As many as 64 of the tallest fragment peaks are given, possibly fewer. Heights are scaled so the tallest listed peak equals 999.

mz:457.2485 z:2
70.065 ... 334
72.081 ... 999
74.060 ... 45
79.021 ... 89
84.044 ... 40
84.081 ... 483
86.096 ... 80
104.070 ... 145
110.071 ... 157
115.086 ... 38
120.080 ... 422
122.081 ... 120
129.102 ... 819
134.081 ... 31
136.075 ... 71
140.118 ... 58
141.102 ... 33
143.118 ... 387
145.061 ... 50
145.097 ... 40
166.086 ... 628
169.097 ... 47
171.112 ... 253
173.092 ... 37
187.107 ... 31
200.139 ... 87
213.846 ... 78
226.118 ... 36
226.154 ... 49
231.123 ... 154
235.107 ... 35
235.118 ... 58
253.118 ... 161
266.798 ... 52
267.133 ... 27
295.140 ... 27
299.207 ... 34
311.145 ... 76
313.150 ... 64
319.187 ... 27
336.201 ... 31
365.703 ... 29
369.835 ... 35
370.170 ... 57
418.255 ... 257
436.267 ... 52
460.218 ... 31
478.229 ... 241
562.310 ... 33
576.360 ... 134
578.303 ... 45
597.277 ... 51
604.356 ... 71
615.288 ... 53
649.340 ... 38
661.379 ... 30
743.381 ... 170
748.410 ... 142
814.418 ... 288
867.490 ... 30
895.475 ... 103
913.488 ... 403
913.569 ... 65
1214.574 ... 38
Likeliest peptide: VAKHPAGSF
How sure: 99%
Next best: nothing close
Error: +0.8 ppm
Precursor neutral mass: 912.482 Da
Residues whose order the peaks leave open: P5-A6
Assignments: imm P = 70.065; imm V = 72.081; imm K-NH3 = 84.081; imm H = 110.071; imm F = 120.080; int PA-CO = 141.102; a2 = 143.118; int GS = 145.061; y1 = 166.086; int PA = 169.097; b2 = 171.112; int AK = 200.139; int PAG = 226.118; y2-H2O = 235.107; int HP = 235.118; y2 = 253.118; b3 = 299.207; int PAGS = 313.150; b8-H2O^2 = 365.703; b4-H2O = 418.255; b4 = 436.267; y5-H2O = 460.218; y5 = 478.229; a6 = 576.360; y6-H2O = 597.277; b6 = 604.356; y6 = 615.288; b7 = 661.379; y7 = 743.381; b8 = 748.410; y8 = 814.418; precursor = 913.488

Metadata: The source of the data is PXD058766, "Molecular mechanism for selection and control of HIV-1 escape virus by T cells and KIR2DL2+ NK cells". Organisms in this study: Homo sapiens and Human immunodeficiency virus 1. Experimental condition: strain: CD4.221-C*12:02; material: B lymphoblastoid cells; treatment: HIV-1 NL4-3 infection; genotype: virus wild type; time: 3 days post infection; extract: HLA class I peptides (W6/32 immunoprecipitation); fraction: odd fraction pool. The analysis was done without digesting the sample with a protease. The spectra were recorded on Q Exactive HF.